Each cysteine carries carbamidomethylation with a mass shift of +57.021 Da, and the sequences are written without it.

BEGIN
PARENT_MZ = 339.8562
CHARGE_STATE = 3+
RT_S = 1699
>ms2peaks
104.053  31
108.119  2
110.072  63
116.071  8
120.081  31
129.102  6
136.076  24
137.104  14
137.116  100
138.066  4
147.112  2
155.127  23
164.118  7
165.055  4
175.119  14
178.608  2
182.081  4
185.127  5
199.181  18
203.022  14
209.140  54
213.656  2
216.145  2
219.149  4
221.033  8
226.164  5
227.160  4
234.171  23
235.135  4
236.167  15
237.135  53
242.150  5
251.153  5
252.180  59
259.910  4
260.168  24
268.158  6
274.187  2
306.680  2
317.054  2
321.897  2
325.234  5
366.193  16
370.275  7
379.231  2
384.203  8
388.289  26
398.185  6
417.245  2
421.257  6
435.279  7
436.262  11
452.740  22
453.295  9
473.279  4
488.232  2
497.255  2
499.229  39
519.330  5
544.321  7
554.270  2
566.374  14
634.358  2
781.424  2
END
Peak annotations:
104.05: M immonium
110.07: H immonium
120.08: F immonium
129.10: y1-H2O
147.11: y1
209.14: a2
237.14: b2
260.17: y4^2
366.19: b3-H2O
384.20: b3
388.29: y3
499.23: b4
519.33: y4
634.36: y5
781.42: y6
Match: HVFN(deam)MLKK
Confidence: 98%
Other candidates: none close
Matched intensity: 42% | Taxon: Homo sapiens

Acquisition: The sample was sourced from Homo sapiens. Digestion was done with trypsin. Fragmentation type: HCD.